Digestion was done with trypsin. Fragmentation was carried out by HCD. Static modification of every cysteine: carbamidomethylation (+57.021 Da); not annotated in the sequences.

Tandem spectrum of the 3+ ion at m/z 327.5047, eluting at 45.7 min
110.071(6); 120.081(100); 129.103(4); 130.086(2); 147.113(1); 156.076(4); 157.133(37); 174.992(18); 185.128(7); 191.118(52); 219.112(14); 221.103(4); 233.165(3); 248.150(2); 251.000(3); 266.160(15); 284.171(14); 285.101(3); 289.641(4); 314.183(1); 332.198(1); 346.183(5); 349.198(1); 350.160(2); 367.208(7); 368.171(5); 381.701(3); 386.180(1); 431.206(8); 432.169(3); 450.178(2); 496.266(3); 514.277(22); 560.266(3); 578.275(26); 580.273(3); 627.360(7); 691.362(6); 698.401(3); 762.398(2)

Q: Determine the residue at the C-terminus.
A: Lysine [K].

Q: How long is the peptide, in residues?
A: 8 residues long.

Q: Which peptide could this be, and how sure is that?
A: AFALFM[Oxidation]HK
Confidence: 99%

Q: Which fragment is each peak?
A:
110.071 imm. H
120.081 imm. F
129.103 y1-H2O
130.086 y1-NH3
147.113 y1
157.133 int. AL-CO
185.128 int. AL
191.118 a2
219.112 b2
266.160 y2-H2O
284.171 y2
285.101 int. M[Oxidation]H
289.641 y4^2+
314.183 y5-CH4SO^2+
332.198 int. FAL
346.183 y5^2+
367.208 y3-CH4SO
381.701 y6^2+
431.206 y3
432.169 int. FM[Oxidation]H
514.277 y4-CH4SO
560.266 y4-H2O
578.275 y4
627.360 y5-CH4SO
691.362 y5
698.401 y6-CH4SO
762.398 y6